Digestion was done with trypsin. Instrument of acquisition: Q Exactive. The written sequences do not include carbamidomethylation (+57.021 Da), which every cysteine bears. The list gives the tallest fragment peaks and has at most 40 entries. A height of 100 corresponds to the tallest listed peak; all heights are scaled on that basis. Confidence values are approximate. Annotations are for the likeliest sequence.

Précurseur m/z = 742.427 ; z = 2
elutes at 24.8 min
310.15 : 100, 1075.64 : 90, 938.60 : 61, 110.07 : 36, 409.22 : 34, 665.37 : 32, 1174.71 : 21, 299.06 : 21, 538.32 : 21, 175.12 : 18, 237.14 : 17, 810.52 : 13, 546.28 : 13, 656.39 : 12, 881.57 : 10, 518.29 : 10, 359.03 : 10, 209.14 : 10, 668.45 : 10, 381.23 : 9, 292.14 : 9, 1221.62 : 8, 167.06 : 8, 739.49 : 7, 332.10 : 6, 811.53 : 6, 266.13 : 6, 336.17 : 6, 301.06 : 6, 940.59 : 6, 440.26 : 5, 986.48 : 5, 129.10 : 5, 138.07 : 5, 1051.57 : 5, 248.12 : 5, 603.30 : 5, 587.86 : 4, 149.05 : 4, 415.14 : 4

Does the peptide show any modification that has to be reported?
Modifications to report: none.

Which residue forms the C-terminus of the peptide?
R = arginine.

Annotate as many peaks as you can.
175.12: y(1)
668.45: y(6)
739.49: y(7)
810.52: y(8)
881.57: y(9)
1075.64: y(11)
538.32: y(11)++
1174.71: y(12)
587.86: y(12)++
656.39: y(13)++
310.15: b(3)
409.22: b(4)
546.28: b(5)
603.30: b(6)
292.14: b(3)-H2O
381.23: a(4)
518.29: a(5)
209.14: int(HV-CO)
237.14: int(HV)
266.13: int(HGA)
110.07: immonium H

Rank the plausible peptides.
TAHVHGAAAPLVLAR [99%]

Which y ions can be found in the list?
y1, y6, y7, y8, y9, y11, y12 and y13.